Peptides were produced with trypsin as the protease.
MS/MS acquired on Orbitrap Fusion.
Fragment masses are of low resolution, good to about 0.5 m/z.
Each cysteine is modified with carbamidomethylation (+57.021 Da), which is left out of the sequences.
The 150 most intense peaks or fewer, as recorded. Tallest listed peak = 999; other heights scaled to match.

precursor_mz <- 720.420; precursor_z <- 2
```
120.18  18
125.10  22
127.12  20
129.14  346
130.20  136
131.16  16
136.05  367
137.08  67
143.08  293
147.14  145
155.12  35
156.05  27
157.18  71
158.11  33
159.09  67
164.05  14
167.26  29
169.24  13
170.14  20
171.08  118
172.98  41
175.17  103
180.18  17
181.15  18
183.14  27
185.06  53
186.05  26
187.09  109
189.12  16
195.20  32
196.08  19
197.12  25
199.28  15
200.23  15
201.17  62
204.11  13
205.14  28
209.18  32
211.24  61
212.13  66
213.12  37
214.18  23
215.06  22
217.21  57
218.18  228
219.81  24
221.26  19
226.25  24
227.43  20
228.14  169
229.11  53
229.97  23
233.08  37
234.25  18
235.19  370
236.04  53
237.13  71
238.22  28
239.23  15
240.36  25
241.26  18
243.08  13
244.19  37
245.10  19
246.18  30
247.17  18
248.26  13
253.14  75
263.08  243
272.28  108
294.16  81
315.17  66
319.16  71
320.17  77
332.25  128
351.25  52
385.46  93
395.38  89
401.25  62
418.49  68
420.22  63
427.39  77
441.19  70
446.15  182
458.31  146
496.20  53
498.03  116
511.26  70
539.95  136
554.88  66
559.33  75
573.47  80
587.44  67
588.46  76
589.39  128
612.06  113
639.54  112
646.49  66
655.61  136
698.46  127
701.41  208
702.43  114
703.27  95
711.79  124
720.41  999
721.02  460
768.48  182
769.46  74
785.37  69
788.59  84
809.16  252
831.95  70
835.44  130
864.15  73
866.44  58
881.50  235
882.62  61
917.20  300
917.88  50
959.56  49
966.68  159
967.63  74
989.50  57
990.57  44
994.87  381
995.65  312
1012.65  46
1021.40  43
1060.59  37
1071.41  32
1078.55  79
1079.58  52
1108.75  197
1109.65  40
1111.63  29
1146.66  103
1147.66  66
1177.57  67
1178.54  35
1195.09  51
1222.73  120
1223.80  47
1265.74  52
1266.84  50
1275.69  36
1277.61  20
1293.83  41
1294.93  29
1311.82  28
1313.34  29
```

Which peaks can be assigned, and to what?
147.14	y1 +K
218.18	y2 +A
332.25	y3 +N
446.15	y4 +N
559.33	y5 +L
401.25	y7++ +EL
511.26	b4
639.54	b5 +Q
768.48	b6 +E
881.50	b7 +L
498.03	b8++ +L
1108.75	b9 +N
1222.73	b10 +N
1293.83	b11 +A
129.14	y1-H2O
200.23	y2-H2O
201.17	y2-NH3
315.17	y3-NH3
253.14	b2-NH3
1275.69	b11-H2O
711.79	prec-H2O++
769.46	b6 iso1
882.62	b7 iso1
1109.65	b9 iso1
1223.80	b10 iso1
1294.93	b11 iso1

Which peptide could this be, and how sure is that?
IRQLQELLNNAK [secure]

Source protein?
Transcription elongation factor GreA (greA, A0R2X1), residues 64 to 75.